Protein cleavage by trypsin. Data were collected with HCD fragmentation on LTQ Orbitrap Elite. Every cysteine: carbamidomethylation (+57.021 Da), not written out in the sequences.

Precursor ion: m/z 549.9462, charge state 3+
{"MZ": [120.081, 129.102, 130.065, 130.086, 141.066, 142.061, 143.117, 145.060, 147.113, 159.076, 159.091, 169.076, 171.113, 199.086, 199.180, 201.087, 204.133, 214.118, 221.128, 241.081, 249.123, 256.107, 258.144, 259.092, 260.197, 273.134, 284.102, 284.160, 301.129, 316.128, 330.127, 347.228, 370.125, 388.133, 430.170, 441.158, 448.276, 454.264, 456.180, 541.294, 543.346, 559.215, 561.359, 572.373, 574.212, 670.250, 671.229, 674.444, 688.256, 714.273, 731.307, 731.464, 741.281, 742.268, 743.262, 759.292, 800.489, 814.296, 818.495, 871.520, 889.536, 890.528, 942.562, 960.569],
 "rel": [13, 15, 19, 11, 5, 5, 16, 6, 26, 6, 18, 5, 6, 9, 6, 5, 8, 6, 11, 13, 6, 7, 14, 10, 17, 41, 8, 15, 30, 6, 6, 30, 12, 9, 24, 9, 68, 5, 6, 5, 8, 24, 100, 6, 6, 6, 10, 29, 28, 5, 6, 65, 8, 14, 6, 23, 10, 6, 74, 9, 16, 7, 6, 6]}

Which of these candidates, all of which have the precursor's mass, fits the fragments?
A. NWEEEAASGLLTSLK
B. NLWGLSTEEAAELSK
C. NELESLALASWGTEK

Answer: A
Matching b and y ions: 15 for A, 2 for B and 1 for C.

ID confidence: secure, 99%
Fragment assignments: 129.102 y1-18, 130.086 y1-17, 141.066 int. AS-18, 143.117 int. GL-28, 145.060 int. SG, 147.113 y1, 159.076 int. AS, 159.091 imm. W, 171.113 int. GL, 201.087 int. EA, 241.081 int. EE-18, 258.144 int. SGL, 259.092 int. EE, 260.197 y2, 273.134 a2, 284.102 b2-17, 301.129 b2, 316.128 int. WE, 330.127 int. EEA, 347.228 y3, 370.125 int. EEE-18, 388.133 int. EEE, 430.170 b3, 448.276 y4, 543.346 y5-18, 559.215 b4, 561.359 y5, 574.212 int. WEEE, 670.250 b5-18, 671.229 b5-17, 674.444 y6, 688.256 b5, 731.464 y7, 741.281 b6-18, 742.268 b6-17, 759.292 b6, 800.489 y8-18, 818.495 y8, 871.520 y9-18, 889.536 y9, 942.562 y10-18, 960.569 y10